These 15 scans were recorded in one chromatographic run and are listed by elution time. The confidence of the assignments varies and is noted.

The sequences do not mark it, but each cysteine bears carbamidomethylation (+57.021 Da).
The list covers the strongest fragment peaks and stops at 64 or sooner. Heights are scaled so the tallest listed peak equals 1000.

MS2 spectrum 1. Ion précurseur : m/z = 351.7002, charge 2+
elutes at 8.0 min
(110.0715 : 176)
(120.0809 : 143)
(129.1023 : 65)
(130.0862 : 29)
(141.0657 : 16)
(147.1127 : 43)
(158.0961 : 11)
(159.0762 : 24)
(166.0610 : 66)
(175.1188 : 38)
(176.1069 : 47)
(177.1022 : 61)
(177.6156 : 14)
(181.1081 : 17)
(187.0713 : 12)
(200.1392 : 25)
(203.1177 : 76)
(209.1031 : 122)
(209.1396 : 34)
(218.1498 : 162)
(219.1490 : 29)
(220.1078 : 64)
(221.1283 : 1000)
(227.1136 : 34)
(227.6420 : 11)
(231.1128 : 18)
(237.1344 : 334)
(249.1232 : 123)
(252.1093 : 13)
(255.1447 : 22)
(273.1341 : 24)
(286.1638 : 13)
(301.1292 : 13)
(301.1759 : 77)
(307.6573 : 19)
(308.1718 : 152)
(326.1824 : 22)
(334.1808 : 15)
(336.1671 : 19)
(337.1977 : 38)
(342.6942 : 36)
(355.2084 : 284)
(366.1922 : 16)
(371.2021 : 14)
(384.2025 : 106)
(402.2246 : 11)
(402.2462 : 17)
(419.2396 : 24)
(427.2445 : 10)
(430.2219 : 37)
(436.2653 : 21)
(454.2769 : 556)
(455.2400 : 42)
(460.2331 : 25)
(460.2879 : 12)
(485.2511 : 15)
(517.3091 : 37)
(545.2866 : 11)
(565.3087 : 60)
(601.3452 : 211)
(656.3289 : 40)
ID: NAGNKAK
Match confidence: 0.60
Runners-up: other, 0.40
Fragment matches:
y2	218.1498
y1-H2O	129.1023
y1	147.1127
y5	517.3091
prec-H2O++	342.6942
y1-NH3	130.0862
y2-H2O	200.1392
b5	485.2511
y6-NH3++	286.1638
y4	460.2879

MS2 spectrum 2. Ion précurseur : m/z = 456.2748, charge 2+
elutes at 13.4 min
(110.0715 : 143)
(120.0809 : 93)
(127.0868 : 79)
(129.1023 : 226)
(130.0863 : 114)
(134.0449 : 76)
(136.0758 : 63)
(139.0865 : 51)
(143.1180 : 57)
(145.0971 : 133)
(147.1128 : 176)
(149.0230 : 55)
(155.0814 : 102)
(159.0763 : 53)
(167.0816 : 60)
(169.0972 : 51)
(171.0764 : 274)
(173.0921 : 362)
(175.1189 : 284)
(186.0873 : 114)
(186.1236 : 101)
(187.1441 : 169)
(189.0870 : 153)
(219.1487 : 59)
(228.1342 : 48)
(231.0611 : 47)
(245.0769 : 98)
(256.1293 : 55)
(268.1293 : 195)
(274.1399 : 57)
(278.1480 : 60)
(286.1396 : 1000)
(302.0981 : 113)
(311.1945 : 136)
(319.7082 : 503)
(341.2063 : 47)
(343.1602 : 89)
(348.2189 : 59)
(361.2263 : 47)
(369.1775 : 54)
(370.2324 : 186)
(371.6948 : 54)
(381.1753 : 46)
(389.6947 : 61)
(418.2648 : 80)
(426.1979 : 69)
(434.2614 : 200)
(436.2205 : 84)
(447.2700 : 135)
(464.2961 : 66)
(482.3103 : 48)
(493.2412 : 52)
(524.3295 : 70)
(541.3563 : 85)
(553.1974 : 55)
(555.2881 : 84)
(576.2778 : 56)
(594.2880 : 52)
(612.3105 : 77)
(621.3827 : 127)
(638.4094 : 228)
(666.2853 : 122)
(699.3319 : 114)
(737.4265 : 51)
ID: TATPPLRR
Match confidence: 0.50
Runners-up: other, 0.50
Fragment matches:
y5++	319.7082
b2	173.0921
y1	175.1189
y5	638.4094
y6++	370.2324
y5-NH3++	311.1945
prec-H2O++	447.2700
a2	145.0971
y5-NH3	621.3827
b2-H2O	155.0814
y4	541.3563
y4-NH3	524.3295
PPLR internal	464.2961
b3	274.1399
b3-H2O	256.1293
b7	737.4265
y6-H2O++	361.2263

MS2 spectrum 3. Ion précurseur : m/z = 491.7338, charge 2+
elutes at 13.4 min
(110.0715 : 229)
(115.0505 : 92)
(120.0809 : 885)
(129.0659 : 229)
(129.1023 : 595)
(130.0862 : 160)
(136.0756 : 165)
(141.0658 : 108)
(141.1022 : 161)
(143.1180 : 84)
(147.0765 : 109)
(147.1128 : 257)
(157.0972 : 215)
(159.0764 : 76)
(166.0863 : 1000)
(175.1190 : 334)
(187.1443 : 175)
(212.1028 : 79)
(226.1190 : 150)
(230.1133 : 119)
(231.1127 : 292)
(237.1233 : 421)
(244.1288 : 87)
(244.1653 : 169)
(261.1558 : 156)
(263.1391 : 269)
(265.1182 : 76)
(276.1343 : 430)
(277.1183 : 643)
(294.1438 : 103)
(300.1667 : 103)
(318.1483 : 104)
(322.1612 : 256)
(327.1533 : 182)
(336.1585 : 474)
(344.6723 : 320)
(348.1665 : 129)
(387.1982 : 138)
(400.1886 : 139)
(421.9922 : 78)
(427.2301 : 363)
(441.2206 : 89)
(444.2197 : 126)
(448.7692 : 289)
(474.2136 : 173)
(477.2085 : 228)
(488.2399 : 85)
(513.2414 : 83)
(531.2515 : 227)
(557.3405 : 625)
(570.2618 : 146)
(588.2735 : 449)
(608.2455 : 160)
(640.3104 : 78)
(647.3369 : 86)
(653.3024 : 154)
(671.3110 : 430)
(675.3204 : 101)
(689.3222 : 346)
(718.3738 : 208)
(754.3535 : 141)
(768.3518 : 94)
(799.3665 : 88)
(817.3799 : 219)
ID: none found

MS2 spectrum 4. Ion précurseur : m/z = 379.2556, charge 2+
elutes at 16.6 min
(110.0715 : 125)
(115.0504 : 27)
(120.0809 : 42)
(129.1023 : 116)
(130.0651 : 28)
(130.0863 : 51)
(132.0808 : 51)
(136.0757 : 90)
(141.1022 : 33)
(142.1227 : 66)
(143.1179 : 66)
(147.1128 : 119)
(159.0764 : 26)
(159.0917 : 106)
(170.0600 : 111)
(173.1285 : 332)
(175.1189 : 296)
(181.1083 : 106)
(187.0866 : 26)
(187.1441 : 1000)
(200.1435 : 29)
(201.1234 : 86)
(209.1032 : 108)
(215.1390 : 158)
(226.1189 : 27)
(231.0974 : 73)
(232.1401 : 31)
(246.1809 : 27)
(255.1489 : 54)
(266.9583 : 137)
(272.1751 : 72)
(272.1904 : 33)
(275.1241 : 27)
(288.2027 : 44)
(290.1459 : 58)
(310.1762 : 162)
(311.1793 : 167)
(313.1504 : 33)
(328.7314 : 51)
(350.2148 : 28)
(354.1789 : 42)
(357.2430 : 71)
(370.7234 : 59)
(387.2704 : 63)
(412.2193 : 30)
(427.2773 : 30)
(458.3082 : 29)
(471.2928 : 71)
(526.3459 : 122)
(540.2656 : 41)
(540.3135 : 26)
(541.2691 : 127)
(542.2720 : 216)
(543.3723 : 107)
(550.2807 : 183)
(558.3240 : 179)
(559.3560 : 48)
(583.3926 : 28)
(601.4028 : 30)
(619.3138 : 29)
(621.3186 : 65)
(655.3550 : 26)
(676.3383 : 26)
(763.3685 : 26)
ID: no peptide assigned

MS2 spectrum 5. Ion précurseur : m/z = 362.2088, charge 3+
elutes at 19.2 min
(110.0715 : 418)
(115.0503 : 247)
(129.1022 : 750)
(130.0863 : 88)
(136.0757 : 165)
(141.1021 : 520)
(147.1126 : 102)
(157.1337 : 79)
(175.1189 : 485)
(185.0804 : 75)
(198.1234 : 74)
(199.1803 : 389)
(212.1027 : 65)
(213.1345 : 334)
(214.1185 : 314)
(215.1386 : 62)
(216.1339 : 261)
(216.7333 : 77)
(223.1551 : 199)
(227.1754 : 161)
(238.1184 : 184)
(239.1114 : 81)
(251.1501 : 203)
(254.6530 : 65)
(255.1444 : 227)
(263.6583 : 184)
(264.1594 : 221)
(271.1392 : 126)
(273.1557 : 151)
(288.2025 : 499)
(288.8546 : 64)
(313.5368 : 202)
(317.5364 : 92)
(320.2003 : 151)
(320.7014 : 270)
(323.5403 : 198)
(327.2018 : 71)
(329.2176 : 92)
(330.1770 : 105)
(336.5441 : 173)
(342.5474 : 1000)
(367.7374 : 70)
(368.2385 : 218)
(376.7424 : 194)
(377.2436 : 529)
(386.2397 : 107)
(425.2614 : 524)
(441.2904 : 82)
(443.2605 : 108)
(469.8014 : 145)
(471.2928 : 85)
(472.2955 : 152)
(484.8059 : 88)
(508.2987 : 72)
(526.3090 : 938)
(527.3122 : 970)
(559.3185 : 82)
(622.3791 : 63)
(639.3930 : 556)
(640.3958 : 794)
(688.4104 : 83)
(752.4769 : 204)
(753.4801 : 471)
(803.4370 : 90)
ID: LAPDGTK[GG]IR
Match confidence: 0.60
Runners-up: other, 0.40
Fragment matches:
y2	288.2025
y1	175.1189
y6	803.4370
y5	688.4104
a2	157.1337

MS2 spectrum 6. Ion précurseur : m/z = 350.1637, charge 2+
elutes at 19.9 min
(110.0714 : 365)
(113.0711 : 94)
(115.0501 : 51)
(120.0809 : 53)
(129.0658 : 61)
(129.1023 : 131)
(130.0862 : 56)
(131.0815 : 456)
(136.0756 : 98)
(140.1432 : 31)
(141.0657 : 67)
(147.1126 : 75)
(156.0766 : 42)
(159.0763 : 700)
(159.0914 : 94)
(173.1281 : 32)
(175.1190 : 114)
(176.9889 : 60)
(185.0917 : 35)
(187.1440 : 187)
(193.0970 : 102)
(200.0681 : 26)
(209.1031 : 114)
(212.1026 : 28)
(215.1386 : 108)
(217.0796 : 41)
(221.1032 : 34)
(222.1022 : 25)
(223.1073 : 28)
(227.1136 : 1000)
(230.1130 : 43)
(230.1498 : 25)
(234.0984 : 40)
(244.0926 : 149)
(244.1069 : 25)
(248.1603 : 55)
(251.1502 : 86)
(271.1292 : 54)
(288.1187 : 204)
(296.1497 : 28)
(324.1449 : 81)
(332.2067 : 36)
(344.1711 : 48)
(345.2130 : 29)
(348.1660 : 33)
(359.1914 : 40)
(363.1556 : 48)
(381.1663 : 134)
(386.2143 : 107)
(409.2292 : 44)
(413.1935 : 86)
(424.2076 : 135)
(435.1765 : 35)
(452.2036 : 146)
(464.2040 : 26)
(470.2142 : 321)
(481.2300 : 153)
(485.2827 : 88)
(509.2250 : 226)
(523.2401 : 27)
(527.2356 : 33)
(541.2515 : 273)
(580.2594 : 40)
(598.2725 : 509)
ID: TGAGWHA
Match confidence: 0.85
Runners-up: other, 0.15
Bonds covered: 5 of 6
Organism: Phaffia rhodozyma
Fragment matches:
y2	227.1136
b2	159.0763
y6	598.2725
a2	131.0815
imm(H)	110.0714
y4	470.2142
y5	541.2515
y4-H2O	452.2036
GWH internal	381.1663
y2-H2O	209.1031
imm(W)	159.0914
y3	413.1935
WH internal	324.1449
b2-H2O	141.0657
GA internal	129.0658
y5++	271.1292
b3	230.1130
b3-H2O	212.1026
WH-CO internal	296.1497
GW internal	244.1069

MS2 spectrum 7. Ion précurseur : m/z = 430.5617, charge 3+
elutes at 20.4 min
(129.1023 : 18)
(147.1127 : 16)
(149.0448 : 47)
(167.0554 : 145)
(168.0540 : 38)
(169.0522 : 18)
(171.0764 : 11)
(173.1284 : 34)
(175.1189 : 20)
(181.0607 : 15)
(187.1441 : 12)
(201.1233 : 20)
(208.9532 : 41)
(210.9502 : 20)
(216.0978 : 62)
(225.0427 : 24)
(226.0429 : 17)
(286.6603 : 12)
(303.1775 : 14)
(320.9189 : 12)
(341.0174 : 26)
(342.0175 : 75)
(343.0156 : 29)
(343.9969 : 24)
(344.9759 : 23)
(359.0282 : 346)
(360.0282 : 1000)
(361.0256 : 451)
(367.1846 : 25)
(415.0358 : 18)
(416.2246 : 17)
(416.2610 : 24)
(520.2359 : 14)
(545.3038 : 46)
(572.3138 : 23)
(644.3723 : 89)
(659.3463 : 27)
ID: no peptide assigned

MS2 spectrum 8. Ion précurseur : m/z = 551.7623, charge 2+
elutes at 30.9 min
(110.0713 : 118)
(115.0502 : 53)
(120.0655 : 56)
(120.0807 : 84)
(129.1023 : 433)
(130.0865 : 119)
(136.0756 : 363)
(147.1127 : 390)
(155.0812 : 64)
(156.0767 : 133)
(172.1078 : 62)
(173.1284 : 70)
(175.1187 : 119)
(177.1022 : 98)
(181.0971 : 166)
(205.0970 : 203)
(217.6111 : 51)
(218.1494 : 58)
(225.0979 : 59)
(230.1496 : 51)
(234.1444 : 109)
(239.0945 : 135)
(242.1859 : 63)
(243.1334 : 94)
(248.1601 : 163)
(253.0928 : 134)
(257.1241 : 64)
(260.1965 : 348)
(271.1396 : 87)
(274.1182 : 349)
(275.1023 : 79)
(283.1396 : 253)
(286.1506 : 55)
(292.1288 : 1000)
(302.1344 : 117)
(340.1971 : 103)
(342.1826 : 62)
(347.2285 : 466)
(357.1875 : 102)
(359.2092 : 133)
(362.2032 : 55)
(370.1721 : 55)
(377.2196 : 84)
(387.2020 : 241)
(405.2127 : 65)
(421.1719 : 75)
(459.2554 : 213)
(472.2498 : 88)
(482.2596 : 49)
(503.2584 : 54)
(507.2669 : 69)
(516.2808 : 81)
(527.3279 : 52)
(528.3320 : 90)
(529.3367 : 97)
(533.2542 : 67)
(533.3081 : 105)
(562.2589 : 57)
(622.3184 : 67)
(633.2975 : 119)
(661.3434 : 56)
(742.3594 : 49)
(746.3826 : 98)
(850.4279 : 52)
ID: no confident match

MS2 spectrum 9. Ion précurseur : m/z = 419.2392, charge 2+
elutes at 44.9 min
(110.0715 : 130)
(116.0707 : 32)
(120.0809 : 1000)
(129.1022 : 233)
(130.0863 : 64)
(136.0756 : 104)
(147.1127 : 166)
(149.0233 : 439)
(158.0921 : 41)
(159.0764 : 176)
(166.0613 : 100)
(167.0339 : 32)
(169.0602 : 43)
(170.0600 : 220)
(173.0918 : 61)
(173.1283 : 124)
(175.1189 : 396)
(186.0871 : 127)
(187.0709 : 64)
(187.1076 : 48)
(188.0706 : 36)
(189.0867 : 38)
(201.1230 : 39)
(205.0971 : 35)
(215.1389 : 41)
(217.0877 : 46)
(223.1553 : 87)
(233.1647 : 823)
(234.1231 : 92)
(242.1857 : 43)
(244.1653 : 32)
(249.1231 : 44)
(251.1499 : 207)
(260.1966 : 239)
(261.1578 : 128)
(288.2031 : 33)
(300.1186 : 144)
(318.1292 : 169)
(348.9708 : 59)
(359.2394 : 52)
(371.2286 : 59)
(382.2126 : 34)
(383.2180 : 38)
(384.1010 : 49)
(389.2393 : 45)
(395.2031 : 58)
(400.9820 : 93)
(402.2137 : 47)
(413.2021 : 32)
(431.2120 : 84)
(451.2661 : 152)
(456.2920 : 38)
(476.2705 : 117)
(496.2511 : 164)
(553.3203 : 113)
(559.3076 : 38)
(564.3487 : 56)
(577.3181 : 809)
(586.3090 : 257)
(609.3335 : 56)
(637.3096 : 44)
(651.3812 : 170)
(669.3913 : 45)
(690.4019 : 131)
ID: FITSELK
Match confidence: 0.98
Runners-up: none
Bonds covered: 6 of 6
Organism: Phaffia rhodozyma
Fragment matches:
imm(F)	120.0809
a2	233.1647
y5	577.3181
y2	260.1966
y1-H2O	129.1022
TSE internal	318.1292
y1	147.1127
TSE-H2O internal	300.1186
y6	690.4019
b2	261.1578
y4	476.2705
ITSE internal	431.2120
y1-NH3	130.0863
y3-H2O	371.2286
y3	389.2393
y2-H2O	242.1857
IT internal	215.1389
TS internal	189.0867
y5-H2O	559.3076

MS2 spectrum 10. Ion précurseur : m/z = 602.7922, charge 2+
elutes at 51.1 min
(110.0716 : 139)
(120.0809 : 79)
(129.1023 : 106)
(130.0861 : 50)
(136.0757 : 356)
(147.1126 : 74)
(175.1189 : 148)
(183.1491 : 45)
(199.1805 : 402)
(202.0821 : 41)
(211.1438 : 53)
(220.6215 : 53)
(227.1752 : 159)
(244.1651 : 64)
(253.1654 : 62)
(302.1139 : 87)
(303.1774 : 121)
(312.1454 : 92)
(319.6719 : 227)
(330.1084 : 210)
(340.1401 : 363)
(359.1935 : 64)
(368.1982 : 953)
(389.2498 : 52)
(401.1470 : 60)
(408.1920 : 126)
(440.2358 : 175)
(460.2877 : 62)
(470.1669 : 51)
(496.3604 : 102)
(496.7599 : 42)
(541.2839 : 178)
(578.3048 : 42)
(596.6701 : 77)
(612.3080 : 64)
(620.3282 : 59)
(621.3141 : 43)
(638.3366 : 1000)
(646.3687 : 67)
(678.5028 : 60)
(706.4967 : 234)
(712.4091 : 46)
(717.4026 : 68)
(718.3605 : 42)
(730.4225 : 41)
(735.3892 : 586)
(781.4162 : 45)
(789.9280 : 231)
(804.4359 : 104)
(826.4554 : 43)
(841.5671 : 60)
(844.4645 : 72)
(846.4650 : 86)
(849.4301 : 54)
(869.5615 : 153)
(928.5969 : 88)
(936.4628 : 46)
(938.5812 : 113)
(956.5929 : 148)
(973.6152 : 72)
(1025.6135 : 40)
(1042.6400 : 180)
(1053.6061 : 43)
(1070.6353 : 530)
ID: no reliable match
Seems to contain ions of: IIIRPLYSNPPTHGAR (3+, m/z 602.34): y1 175.1189, b2 227.1752, y3 303.1774, y4 440.2358, b4 496.3604, y5 541.2839, y6 638.3366, b6 706.4967, y7 735.3892, y8 849.4301, b7 869.5615, y9 936.4628, b8 956.5929, b9 1070.6353

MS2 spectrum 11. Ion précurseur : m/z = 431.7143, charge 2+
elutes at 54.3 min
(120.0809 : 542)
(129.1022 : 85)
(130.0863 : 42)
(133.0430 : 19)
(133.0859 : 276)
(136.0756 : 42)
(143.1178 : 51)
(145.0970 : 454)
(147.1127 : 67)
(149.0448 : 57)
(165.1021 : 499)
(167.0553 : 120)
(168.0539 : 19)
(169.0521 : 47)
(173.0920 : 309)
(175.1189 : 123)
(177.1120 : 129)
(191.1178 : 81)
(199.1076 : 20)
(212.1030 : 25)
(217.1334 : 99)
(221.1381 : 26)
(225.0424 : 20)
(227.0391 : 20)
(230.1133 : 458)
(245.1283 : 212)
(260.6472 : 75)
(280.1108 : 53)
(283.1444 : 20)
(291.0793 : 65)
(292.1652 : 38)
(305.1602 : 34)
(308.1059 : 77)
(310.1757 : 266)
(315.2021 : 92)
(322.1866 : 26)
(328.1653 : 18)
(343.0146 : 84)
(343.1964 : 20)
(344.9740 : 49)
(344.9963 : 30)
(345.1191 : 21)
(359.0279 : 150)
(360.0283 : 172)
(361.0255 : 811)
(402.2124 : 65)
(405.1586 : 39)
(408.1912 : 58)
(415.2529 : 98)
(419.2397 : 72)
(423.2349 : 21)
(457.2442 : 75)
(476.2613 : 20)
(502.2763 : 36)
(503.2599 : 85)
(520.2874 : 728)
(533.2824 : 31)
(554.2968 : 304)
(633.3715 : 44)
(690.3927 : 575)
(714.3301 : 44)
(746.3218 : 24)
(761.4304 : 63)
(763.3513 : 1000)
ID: no confident match
Seems to contain ions of: TAGLPTFR (2+, m/z 431.74): b2 173.0920, y1 175.1189, b3 230.1133, y2 322.1866, b4 343.1964, y3 423.2349, y4 520.2874, y5 633.3715, y6 690.3927, y7 761.4304

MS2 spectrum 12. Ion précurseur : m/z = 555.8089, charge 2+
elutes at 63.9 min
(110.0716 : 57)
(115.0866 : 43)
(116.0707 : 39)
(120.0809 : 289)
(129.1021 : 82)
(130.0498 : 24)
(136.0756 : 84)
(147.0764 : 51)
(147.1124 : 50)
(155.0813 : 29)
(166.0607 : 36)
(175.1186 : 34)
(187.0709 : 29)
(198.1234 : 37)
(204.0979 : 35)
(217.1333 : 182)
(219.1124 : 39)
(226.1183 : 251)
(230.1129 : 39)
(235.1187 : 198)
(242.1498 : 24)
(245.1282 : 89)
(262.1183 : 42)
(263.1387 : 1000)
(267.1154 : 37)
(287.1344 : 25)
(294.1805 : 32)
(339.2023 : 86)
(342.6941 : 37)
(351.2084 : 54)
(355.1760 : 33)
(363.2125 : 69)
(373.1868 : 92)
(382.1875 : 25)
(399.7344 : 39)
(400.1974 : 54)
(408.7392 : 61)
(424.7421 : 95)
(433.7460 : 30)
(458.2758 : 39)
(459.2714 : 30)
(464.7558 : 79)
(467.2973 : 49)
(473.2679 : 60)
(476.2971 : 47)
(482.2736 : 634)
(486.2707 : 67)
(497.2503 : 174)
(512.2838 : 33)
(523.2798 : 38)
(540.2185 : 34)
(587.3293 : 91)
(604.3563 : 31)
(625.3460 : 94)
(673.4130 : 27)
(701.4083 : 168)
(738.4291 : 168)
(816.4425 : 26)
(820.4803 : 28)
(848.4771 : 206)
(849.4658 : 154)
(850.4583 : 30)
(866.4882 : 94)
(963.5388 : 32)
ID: no reliable match

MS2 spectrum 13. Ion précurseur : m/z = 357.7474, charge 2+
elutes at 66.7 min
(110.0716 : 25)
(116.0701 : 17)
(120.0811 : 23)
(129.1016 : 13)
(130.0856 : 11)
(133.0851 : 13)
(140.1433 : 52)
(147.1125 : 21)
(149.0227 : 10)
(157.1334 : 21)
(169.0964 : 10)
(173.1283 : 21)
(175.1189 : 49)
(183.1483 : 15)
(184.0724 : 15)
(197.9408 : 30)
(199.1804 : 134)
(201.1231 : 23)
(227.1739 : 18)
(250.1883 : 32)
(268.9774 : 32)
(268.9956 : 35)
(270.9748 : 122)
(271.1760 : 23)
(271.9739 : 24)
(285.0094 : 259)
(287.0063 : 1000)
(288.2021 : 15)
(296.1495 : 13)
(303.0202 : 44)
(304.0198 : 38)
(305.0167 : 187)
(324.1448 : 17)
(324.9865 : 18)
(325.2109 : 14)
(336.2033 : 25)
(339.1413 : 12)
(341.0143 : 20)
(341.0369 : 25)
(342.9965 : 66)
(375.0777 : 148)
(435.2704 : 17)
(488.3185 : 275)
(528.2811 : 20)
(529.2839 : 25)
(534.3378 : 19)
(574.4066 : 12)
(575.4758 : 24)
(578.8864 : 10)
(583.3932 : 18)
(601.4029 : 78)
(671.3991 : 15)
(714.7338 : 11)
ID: unknown

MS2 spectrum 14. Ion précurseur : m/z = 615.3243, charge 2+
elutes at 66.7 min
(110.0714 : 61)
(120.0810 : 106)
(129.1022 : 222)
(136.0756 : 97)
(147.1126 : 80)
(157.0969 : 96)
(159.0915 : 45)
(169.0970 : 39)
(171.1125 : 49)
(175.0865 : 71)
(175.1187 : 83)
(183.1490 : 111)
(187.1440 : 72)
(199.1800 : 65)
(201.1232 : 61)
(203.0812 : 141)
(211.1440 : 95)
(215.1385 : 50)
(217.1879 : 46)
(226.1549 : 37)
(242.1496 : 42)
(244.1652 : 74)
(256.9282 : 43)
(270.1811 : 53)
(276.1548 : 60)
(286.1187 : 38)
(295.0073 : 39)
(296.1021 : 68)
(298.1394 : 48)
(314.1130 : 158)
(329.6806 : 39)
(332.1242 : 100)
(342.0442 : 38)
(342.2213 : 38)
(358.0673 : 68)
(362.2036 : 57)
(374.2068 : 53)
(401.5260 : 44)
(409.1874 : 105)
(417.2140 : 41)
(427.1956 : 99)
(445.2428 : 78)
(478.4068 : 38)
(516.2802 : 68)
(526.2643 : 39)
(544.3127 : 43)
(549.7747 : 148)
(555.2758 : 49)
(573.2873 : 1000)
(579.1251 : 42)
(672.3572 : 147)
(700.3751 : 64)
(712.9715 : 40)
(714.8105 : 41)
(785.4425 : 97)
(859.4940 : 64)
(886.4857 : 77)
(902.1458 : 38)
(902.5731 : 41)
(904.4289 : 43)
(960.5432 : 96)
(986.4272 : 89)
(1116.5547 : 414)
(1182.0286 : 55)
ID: no reliable match

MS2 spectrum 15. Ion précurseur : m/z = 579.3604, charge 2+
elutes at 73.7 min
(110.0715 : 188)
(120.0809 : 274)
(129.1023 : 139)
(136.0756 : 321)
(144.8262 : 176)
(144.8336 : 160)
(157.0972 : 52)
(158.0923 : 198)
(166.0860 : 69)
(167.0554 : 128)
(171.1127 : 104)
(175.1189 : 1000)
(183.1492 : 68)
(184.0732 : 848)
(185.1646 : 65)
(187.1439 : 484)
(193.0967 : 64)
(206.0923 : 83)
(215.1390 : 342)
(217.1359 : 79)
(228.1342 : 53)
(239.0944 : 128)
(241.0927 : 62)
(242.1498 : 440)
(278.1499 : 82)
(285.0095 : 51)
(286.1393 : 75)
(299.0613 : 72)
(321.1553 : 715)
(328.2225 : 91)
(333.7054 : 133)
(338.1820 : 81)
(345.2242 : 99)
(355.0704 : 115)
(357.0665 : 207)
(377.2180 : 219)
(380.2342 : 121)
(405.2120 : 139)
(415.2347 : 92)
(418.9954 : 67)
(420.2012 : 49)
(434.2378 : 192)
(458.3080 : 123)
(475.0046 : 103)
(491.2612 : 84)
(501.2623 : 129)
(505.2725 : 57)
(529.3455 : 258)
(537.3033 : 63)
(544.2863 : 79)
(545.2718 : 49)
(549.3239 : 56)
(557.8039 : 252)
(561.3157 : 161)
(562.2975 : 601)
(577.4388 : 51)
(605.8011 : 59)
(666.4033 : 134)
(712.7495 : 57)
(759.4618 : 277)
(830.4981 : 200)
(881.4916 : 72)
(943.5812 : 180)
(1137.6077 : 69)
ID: TLIAPISTTLK
Match confidence: 0.70
Runners-up: other, 0.30
Fragment matches:
a2	187.1439
b2	215.1390
y7	759.4618
y8	830.4981
y9	943.5812
y1-H2O	129.1023
y7++	380.2342
b3	328.2225
y5	549.3239

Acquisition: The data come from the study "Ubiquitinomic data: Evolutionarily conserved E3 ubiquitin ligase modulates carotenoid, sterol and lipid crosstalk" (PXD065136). The biological source of the sample is Phaffia rhodozyma. Experimental condition: strain: CBS 6938; material: cells; time: 12 h culture; extract: K-ε-GG ubiquitin remnant peptide enrichment. enzyme=trypsin. Run on Q Exactive HF-X, fragmented with HCD.